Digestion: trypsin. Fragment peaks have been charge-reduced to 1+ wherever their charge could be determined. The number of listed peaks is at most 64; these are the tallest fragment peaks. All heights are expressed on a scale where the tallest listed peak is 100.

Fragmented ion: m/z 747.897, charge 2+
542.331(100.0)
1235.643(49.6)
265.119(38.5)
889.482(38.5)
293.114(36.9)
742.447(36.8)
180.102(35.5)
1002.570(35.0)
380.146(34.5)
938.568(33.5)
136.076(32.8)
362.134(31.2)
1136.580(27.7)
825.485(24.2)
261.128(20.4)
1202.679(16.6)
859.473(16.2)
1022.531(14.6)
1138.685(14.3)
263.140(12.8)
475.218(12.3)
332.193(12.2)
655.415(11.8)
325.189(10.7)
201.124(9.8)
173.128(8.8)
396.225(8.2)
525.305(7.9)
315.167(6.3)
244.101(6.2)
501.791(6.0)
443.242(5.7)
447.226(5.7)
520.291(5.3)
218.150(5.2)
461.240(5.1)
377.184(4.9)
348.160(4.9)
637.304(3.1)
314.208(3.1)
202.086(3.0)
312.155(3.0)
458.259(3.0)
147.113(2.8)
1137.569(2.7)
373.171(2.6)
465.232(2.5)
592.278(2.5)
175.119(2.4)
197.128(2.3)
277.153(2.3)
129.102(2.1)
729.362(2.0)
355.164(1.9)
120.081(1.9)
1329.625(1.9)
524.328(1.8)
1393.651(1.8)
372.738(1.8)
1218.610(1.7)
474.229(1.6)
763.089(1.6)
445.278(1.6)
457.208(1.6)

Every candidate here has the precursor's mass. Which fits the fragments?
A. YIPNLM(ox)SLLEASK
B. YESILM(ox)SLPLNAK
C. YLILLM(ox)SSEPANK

Answer: B

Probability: 0.99
Peak annotations: 129.102 y1-H2O, 136.076 imm Y, 147.113 y1, 201.124 y2-NH3, 218.150 y2, 261.128 int LM(ox), 265.119 a2, 293.114 b2, 314.208 int SIL, 315.167 y3-NH3, 325.189 int PLN, 332.193 y3, 348.160 int LM(ox)S, 362.134 b3-H2O, 380.146 b3, 396.225 int PLNA, 445.278 y4, 461.240 int SILM(ox), 475.218 b4-H2O, 501.791 y9²⁺, 525.305 y5-NH3, 542.331 y5, 655.415 y6, 742.447 y7, 825.485 y8-CH4SO, 889.482 y8, 938.568 y9-CH4SO, 1002.570 y9, 1138.685 y11-CH4SO, 1202.679 y11